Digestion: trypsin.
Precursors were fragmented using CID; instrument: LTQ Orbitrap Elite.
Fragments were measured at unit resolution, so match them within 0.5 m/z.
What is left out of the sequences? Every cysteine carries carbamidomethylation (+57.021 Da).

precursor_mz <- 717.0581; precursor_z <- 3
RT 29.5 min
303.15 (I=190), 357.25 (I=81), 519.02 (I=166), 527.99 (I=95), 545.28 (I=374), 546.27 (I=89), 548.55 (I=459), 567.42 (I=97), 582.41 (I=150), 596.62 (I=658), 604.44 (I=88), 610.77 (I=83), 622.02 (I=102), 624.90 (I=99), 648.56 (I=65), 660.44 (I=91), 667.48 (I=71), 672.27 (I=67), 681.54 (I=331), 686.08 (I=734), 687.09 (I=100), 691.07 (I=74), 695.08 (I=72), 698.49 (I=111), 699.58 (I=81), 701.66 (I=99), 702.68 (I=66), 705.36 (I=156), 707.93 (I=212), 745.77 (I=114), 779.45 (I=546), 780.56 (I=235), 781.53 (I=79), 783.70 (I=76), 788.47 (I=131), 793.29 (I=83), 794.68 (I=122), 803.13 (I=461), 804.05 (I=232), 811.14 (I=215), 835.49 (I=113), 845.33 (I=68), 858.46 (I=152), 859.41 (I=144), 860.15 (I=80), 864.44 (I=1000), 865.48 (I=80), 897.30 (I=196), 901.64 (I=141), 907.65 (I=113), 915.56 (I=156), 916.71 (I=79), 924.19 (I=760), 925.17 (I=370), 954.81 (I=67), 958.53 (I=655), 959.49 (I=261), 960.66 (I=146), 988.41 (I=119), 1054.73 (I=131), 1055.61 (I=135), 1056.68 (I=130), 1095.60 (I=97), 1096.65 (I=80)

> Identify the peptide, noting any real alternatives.
* SLRPLPDKFHGLQDIEQR [very high]

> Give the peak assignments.
303.15 (y2) | 545.28 (y4) | 660.44 (y5) | 788.47 (y6) | 901.64 (y7) | 958.53 (y8) | 1095.60 (y9) | 548.55 (y9^2+) | 622.02 (y10^2+) | 686.08 (y11^2+) | 897.30 (y15^2+) | 357.25 (b3) | 567.42 (b5) | 779.45 (b7) | 907.65 (b8) | 1054.73 (b9) | 527.99 (b9^2+) | 596.62 (b10^2+) | 624.90 (b11^2+) | 681.54 (b12^2+) | 745.77 (b13^2+) | 803.13 (b14^2+) | 924.19 (b16^2+) | 988.41 (b17^2+) | 519.02 (b9-H2O^2+) | 546.27 (y4 M+1) | 780.56 (b7 M+1) | 959.49 (y8 M+1) | 1096.65 (y9 M+1)